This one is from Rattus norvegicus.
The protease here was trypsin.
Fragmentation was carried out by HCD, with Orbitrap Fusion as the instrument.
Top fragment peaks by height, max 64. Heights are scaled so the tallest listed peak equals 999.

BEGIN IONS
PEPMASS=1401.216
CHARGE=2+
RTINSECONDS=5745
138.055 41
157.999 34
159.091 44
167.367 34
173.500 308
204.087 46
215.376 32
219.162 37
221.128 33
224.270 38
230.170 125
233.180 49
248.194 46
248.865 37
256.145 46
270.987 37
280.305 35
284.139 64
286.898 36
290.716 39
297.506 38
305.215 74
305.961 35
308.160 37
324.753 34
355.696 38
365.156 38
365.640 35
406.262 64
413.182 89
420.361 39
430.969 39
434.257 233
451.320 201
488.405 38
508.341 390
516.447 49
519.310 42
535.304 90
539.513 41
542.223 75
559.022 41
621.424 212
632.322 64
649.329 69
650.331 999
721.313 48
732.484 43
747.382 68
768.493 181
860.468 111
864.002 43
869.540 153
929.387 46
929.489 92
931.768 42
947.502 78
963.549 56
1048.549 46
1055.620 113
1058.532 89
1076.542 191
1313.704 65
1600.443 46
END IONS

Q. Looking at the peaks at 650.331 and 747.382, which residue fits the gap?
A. Here the gap is 97.051, a match for proline (P) with its residue mass of 97.053.

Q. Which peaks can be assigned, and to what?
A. 650.331 b3, 508.341 y2, 434.257 b1, 621.424 y3, 451.320 y1, 1076.542 b7, 768.493 y4, 869.540 y5, 1055.620 y6, 860.468 b5, 929.489 b6-H2O, 535.304 b2, 413.182 internal EPW, 1058.532 b7-H2O, 947.502 b6, 542.223 internal EPWE, 305.215 tag ion, 747.382 b4, 1313.704 y8, 406.262 a1, 632.322 b3-H2O, 284.139 internal PW, 1048.549 a7, 256.145 internal PW-CO, 159.091 imm. W

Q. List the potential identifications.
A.
1) (tmtpro)-ETDPLSEPWEEEWTFLGK(tmtpro) (firm)

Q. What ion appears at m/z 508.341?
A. Identity of m/z 508.341: y2 - the last 2 residues (GK), charge 1+.

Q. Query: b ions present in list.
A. b1, b2, b3, b4, b5, b6 and b7.

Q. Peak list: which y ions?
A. y1, y2, y3, y4, y5, y6 and y8.